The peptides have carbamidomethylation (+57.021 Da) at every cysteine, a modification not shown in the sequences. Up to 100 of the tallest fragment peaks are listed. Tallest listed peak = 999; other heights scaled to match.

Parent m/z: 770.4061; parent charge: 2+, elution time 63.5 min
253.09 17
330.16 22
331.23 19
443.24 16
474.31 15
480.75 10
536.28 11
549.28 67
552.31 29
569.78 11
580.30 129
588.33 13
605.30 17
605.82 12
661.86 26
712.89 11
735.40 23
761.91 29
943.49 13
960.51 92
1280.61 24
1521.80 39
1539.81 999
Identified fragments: y3 (331.23), y6 (588.33), y7 (735.40), y9 (960.51), y9^2+ (480.75), y10^2+ (549.28), y11^2+ (605.82), y13^2+ (712.89), b3 (330.16), b4 (443.24), b5 (580.30), b10^2+ (569.78), b11^2+ (605.30), b12 (1280.61), y9-NH3 (943.49), a5 (552.31), precursor-NH3^2+ (761.91), precursor (1539.81)
Suggested sequence: DTLLHPQFDAAALK, near certain
Molecular formula: C70H110N18O21 | Calculated monoisotopic mass: 1538.8093 Da | Mass error: -7.6 ppm | Termini: one end was not made by the enzyme | Residues the ladder does not order: T2-L3, P6-Q7, D9-A10, L13-K14

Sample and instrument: Enzymatic digestion was performed using trypsin.